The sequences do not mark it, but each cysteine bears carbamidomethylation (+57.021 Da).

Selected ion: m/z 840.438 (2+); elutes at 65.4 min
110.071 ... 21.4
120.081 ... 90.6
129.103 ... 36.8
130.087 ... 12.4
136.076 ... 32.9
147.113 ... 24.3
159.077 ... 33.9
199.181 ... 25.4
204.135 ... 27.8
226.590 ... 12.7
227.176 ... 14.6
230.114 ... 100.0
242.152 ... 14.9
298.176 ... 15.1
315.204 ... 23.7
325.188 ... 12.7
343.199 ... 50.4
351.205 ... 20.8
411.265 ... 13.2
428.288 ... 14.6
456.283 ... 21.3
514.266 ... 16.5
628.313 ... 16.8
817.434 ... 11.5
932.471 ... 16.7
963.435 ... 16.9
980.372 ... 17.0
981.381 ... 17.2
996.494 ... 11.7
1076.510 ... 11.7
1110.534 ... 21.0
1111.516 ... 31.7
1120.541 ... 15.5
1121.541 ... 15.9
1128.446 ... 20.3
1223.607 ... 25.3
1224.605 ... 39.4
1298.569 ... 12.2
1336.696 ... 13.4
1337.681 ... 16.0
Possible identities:
1. TGALLLDGN[-17.0265]TLNYFGK - 70%
Neutral mass: 1678.861 Da
Fragment ions:
230.11: b_3
120.08: F immonium
343.20: b_4
1224.61: y_11
129.10: y_1-H2O
159.08: b_2
136.08: Y immonium
1111.52: y_10
204.14: y_2
199.18: int LL-CO
147.11: y_1
315.20: a_4
456.28: b_5
351.21: y_3
628.31: y_5
514.27: y_4
1337.68: y_12
242.15: int GAL
428.29: a_5
227.18: int LL
325.19: b_4-H2O
130.09: y_1-NH3

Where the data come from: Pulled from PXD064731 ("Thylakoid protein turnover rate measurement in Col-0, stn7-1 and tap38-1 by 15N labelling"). The analysed material came from Arabidopsis thaliana. Thylakoid proteins reduced (TCEP), alkylated (iodoacetamide), trypsin in-solution digest, C18 desalting; nano-LC (Ultimate 3000, PepMap C18) on Orbitrap Exploris 240 with a long acetonitrile gradient; 15N metabolic labelling for turnover. Experimental condition: strain: Col-0; genotype: wild type; treatment: 15N metabolic labelling. The peptides come from proteins digested with trypsin. Instrument used: Orbitrap Exploris 240. Fragmentation used: HCD.